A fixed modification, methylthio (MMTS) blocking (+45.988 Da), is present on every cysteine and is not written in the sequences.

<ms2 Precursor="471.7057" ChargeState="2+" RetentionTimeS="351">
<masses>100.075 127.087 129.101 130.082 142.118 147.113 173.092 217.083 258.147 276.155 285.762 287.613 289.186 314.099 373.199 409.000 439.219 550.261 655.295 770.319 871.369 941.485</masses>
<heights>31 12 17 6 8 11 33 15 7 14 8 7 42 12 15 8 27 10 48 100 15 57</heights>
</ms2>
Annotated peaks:
- 147.113: y1
- 276.155: y2
- 439.219: y3
- 655.295: y5
- 770.319: y6
- 871.369: y7
- 173.092: b2
- 129.101: y1-H2O
- 258.147: y2-H2O
- 217.083: internal TD
Peptide: ATDSEYEK, 99%
Calculated mass: 941.3978 Da
Error: -1.0 ppm
Intensity explained: 57%
Bonds covered: 6 of 7
Protein: Vitellogenin (EOD39_12989, A0A662YPP2)
Neutral mass: 941.397 Da
Order not fixed by the main ion series: S4-E5

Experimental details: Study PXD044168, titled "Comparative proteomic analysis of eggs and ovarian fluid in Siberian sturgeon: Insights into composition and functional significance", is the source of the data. The sample analysed here came from Acipenser baerii. Proteolysis: trypsin. Mass spectrometer: Orbitrap Exploris 480.